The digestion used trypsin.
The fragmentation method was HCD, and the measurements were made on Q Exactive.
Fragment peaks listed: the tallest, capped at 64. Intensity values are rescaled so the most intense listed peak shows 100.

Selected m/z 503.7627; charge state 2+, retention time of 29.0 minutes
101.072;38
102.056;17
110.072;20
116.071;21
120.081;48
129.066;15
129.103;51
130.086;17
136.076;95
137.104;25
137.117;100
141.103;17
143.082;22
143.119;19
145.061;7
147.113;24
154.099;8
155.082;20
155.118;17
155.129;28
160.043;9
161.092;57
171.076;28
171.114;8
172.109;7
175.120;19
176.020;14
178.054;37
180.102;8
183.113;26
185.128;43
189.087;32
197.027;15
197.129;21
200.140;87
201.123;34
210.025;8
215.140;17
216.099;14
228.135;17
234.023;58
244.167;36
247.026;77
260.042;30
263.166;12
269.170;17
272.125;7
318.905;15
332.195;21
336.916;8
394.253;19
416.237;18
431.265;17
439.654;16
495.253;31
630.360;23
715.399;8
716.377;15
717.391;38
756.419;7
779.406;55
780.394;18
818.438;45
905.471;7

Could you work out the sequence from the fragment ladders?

The precursor at m/z 503.7627 with charge 2+ has a neutral mass of 1005.511 Da.

Start at 19.018 (water plus a proton) and follow the y series from the C-terminus:
y1 185.128: +166.110 = R(+10.01)
y2 332.195: +147.067 = F
y3 431.265: +99.070 = V
y5 630.360: +199.095 = a gap, perhaps A + Q
y6 717.391: +87.031 = S
y7 818.438: +101.047 = T
y8 905.471: +87.033 = S
Subtracting the last y ion from MH+: 101.05 = T

So far the sequence reads TSTS[gap 199.095]VFR(+10), with masses in place of the unread parts.

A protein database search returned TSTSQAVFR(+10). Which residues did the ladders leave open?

199.095 = QA (calculated 199.096)
The peptide's calculated mass is 1005.512 Da.

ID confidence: almost certain, 99%
Identified fragments: y1 at 185.128, y2 at 332.195, y3 at 431.265, y5 at 630.360, y6 at 717.391, y7 at 818.438, y8 at 905.471, b2 at 189.087, b2-H2O at 171.076, b3-H2O at 272.125, a2 at 161.092, parent-NH3++ at 495.253, imm(Q) at 101.072, imm(F) at 120.081